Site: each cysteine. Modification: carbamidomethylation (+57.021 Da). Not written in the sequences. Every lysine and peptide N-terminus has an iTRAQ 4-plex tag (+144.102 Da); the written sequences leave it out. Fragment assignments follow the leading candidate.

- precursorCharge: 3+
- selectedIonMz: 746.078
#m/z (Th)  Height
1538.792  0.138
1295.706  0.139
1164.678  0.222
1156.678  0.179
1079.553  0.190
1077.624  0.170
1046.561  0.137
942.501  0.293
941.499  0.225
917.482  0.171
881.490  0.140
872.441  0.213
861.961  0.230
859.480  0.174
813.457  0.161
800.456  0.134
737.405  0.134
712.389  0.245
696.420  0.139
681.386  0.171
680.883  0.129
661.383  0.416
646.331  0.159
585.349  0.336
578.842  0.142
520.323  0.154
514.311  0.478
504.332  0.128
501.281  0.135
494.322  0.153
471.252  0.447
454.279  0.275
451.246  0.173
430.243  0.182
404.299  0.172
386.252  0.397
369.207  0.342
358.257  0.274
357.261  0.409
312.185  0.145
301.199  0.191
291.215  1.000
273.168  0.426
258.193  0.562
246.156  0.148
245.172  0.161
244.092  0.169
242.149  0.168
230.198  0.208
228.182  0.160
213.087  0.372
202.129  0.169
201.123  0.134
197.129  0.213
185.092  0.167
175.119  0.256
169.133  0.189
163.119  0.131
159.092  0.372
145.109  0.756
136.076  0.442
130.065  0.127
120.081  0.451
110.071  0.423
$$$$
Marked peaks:
y1: 291.215
y2: 451.246
y4: 661.383
y7: 1077.624
y8: 1164.678
y9: 1295.706
y10^2: 712.389
y11: 1538.792
y13^2: 861.961
b1: 202.129
b2: 273.168
b3: 386.252
b4: 514.311
b5: 585.349
b7: 813.457
y5-NH3: 800.456
y14-NH3^2: 917.482
a2: 245.172
a3: 358.257
F immonium: 120.081
intact tag: 145.109
Best match: GALQAIDQMSLFRPLCK - very high, 99%
Calculated mass: 2235.2111 Da
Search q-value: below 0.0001
From protein: 2-hydroxyacyl-CoA lyase 2 (Ilvbl, Q8BU33)
Taxon: Mus musculus
Neutral mass: 2235.212 Da
Order not fixed by the main ion series: L11-R13, P14-L15

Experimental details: Taxonomy: Mus musculus. The proteins underwent trypsin digestion. MS/MS acquired on Q Exactive.